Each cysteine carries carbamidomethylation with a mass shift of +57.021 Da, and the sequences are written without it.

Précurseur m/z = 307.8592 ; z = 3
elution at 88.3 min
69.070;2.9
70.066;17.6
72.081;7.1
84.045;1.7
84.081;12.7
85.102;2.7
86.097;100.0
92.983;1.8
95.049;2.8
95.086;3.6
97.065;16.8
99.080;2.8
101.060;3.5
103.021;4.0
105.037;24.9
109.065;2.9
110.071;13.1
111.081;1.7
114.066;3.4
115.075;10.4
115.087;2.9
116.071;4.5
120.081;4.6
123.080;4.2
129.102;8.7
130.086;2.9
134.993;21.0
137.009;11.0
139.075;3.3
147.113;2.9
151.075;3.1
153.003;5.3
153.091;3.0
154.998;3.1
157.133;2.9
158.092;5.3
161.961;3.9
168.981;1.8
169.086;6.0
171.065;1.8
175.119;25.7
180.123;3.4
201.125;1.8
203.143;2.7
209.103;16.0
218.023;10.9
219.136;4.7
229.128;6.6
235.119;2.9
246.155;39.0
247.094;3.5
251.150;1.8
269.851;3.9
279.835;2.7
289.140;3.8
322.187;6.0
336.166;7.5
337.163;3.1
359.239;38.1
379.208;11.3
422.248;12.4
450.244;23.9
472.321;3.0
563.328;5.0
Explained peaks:
175.119  y1 +R
246.155  y2 +A
359.239  y3 +L
180.123  y3^2
472.321  y4 +L
209.103  b2 +AH
322.187  b3 +L
379.208  b4 +G
450.244  b5 +A
563.328  b6 +L
158.092  y1-17
229.128  y2-17
422.248  a5
251.150  int. HL
86.097  immonium L/I
110.071  immonium H
Peptide: AHLGALLAR
ID confidence: very strong
Alternative assignments: none in contention
Precursor mass error: +0.2 ppm
Intensity explained: 54%
Bond coverage: 7 of 8
Source protein: Cholecystokinin (CCK, F6QMJ5)
Position in protein: 56-64

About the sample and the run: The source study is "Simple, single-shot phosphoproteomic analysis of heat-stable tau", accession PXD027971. Organisms in this study: Macaca mulatta and Rattus norvegicus. Sample conditions: material: dorsolateral prefrontal cortex; time: 28.6 years of age; age group: aged; extract: heat-stable fraction, total lysate (unenriched). Protease: trypsin. Spectra were acquired on Q Exactive.